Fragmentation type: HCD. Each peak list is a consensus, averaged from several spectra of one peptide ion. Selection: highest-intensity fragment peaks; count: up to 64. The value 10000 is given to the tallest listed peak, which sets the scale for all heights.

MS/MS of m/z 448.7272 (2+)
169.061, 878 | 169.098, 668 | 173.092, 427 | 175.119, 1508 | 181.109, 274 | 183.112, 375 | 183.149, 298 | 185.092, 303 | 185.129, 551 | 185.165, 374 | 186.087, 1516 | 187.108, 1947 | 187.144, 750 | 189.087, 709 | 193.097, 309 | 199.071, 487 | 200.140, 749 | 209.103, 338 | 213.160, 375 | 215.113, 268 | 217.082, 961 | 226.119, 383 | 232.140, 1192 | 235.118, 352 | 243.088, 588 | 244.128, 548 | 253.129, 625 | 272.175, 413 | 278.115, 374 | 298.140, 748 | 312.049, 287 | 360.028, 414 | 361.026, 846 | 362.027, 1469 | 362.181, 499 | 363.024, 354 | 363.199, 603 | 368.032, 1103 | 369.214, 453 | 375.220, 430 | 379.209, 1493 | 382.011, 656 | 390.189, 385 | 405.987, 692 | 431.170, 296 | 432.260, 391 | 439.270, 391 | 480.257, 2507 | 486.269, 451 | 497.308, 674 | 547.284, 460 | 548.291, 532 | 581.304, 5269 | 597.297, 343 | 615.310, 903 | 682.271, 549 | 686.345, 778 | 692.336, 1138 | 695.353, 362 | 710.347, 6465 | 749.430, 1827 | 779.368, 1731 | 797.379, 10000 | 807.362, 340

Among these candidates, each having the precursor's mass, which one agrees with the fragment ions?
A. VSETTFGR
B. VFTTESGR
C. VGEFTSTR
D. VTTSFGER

Option A. Matching b and y ions: 8 for A, 3 for B, 3 for C and 3 for D.

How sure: 99%
Peaks accounted for:
169.098,b2-H2O
175.119,y1
187.108,b2
189.087,internal SE-CO
199.071,internal SE-H2O
215.113,y2-NH3
217.082,internal SE
232.140,y2
298.140,b3-H2O
362.181,y3-NH3
379.209,y3
390.189,y7-H2O 2+
480.257,y4
581.304,y5
692.336,y6-H2O
710.347,y6
779.368,y7-H2O
797.379,y7